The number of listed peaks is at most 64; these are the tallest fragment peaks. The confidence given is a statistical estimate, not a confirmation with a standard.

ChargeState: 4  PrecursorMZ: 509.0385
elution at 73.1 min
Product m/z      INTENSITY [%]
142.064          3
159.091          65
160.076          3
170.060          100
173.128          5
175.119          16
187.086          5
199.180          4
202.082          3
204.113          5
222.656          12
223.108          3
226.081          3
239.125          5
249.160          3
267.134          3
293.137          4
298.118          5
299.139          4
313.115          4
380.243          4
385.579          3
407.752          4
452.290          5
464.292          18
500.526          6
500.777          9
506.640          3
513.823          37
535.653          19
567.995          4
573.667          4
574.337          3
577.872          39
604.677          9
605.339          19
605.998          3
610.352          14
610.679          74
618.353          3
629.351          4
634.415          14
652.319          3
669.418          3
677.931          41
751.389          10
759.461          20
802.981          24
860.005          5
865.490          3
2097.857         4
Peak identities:
175.119,y1 +R
222.656,y3 2+ +LR
407.752,y6 2+ +LQE
464.292,y7 2+ +I
513.823,y8 2+ +V
577.872,y9 2+ +K
385.579,y9 3+
634.415,y10 2+ +I
677.931,y11 2+ +S
452.290,y11 3+
759.461,y12 2+ +Y
506.640,y12 3+
802.981,y13 2+ +S
535.653,y13 3+
860.005,y14 2+ +N
573.667,y14 3+
669.418,y11-NH3 2+
298.118,b2-NH3
202.082,internal-NS
159.091,imm W
Suggested sequence: WQNSYSIKVILQELRR (confidence 99%)
Molecular formula: C92H149N27O25 | Explained intensity: 51% | Cleavages seen: 11 of 15 | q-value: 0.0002 | Taxon: Mus musculus | Order not shown by the fragments: W1-Q2, L11-E13, L14-R15

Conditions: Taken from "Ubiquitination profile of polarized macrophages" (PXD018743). Species of origin: Mus musculus. The study profiles protein ubiquitination in mouse macrophages polarized by different stimuli. Macrophages treated with PBS (control), LPS (pro-inflammatory) or IL-4 (alternative stimulation) were subjected to ubiquitin-remnant (K-ε-GG) peptide enrichment and label-free LC-MS/MS, one run per condition. Recorded for this sample: material: macrophages; treatment: lipopolysaccharide; extract: K-ε-GG ubiquitin remnant peptide enrichment. The peptides result from digestion with trypsin. Run on Q Exactive, fragmented with HCD.